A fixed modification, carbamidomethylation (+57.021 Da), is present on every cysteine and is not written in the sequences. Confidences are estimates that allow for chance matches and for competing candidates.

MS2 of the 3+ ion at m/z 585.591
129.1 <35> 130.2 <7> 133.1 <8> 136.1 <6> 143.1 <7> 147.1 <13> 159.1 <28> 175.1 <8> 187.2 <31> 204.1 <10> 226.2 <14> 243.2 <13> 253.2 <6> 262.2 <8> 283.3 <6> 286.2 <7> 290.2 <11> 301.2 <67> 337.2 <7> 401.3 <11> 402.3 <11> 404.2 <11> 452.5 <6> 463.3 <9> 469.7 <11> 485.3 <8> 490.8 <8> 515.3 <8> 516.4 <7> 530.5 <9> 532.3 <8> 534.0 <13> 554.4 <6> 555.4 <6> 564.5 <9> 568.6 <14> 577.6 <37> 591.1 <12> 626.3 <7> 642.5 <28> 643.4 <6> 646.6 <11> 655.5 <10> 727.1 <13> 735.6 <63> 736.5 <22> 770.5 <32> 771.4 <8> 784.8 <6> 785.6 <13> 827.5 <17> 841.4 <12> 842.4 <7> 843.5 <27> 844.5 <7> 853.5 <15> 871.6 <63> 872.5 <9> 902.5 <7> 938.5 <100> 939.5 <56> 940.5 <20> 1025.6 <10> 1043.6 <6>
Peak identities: 175.1 [y1]; 463.3 [y3]; 626.3 [y4]; 770.5 [y6]; 841.4 [y7]; 938.5 [y8]; 469.7 [y8++]; 534.0 [y9++]; 591.1 [y10++]; 655.5 [y11++]; 735.6 [y12++]; 490.8 [y12+++]; 784.8 [y13++]; 187.2 [b2]; 286.2 [b3]; 159.1 [a2]; 136.1 [imm Y]; 771.4 [y6 M+1]; 842.4 [y7 M+1]; 939.5 [y8 M+1]
Ranked matches: {"DAVCENKPAGSYQCR": "confident, 99%"}
Mods: only the fixed ones
Elemental formula: C70H111N23O26S2
Monoisotopic mass: 1753.7512 Da
Matched intensity: 41%
Bonds covered: 11 of 14
Organism: Exaiptasia diaphana
Precursor neutral mass: 1753.751 Da

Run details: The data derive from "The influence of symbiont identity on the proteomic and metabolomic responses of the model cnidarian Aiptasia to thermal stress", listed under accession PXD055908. This one is from Exaiptasia diaphana. Experimental condition: material: host tissue fraction (symbionts removed). Proteins were cut into peptides with trypsin. Note that the data were acquired on Orbitrap Fusion Lumos with HCD fragmentation. Low-resolution MS/MS; allow 0.5 m/z on fragment masses.